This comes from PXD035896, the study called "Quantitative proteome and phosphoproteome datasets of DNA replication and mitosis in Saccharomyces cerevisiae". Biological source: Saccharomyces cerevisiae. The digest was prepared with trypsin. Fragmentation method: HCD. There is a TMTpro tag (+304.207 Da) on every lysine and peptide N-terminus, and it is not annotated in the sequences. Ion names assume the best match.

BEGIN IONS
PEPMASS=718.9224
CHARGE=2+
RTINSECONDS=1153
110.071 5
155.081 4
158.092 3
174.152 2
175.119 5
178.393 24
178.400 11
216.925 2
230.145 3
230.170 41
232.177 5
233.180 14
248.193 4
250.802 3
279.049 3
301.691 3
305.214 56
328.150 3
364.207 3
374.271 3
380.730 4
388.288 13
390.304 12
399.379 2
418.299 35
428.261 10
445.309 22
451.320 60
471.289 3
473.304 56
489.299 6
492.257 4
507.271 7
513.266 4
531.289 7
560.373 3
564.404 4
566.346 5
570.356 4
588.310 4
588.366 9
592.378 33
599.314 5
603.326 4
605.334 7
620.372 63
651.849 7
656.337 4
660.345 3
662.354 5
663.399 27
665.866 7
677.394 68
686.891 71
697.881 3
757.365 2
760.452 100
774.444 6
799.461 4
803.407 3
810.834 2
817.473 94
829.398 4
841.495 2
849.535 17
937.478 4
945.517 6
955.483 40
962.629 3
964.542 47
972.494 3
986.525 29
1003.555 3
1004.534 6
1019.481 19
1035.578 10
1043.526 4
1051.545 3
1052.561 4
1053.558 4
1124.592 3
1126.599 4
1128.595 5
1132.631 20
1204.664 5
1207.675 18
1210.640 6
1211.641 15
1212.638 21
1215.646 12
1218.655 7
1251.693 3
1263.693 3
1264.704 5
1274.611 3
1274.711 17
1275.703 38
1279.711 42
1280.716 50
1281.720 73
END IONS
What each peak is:
int. GP: 155.08
cleaved tag: 305.21
a1: 374.27
y4++: 380.73
a2: 445.31
y1: 451.32
b2: 473.30
y2: 566.35
a3: 592.38
b3: 620.37
y3: 663.40
b4: 677.39
y4: 760.45
b5: 774.44
y5-H2O: 799.46
y5: 817.47
y6: 964.54
b7: 986.53
y7: 1035.58
Candidate: PAFGPPDK (99%)
Elemental formula: C55[13C]14H107N11[15N]4O17
Theoretical neutral mass: 1435.8320 Da
Precursor error: -1.3 ppm
Backbone bonds with an ion: 7 of 7
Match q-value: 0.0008
From protein: Cytochrome c oxidase subunit 13, mitochondrial (COX13, P32799)